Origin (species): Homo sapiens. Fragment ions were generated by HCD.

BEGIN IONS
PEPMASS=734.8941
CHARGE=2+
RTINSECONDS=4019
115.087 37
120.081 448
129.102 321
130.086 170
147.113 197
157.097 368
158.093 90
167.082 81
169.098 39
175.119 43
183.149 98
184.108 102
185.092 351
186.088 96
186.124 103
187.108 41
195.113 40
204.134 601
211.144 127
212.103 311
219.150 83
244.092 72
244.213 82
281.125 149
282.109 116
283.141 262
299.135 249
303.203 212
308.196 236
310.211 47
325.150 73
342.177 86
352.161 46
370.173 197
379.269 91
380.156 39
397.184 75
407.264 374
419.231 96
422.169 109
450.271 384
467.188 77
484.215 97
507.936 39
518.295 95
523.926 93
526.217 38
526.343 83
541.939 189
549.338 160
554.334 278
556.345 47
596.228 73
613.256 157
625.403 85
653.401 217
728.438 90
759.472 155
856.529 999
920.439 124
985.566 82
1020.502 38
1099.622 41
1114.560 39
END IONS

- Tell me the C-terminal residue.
  Lysine, i.e. K.

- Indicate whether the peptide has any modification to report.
  No modification to report.

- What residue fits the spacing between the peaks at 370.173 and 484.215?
  Subtraction gives 114.042, which matches the residue mass of asparagine (N) (114.043).

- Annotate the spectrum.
    147.113 y1 +K
  204.134 y2 +G
  303.203 y3 +V
  450.271 y4 +F
  549.338 y5 +V
  759.472 y7 +PL
  856.529 y8 +P
  985.566 y9 +E
  1099.622 y10 +N
  185.092 b2 +SP
  299.135 b3 +N
  370.173 b4 +A
  484.215 b5 +N
  613.256 b6 +E
  920.439 b9 +PPL
  129.102 y1-H2O
  130.086 y1-NH3
  186.124 y2-H2O
  187.108 y2-NH3
  167.082 b2-H2O
  281.125 b3-H2O
  282.109 b3-NH3
  352.161 b4-H2O
  467.188 b5-NH3
  596.228 b6-NH3
  157.097 a2
  342.177 a4
  158.093 NA-CO internal
  183.149 PL-CO internal
  184.108 PN-CO internal
  186.088 NA internal
  195.113 PP internal
  211.144 PL internal
  212.103 PN internal
  244.092 NE internal
  283.141 PNA internal
  308.196 PPL internal
  310.211 PLV internal
  397.184 PNAN internal
  407.264 PPLV internal
  554.334 PPLVF internal
  556.345 PLVFV internal
  653.401 PPLVFV internal
  120.081 imm(F)

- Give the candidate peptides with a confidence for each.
  SPNANEPPLVFVGK (secure)

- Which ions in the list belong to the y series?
  y1, y2, y3, y4, y5, y7, y8, y9 and y10.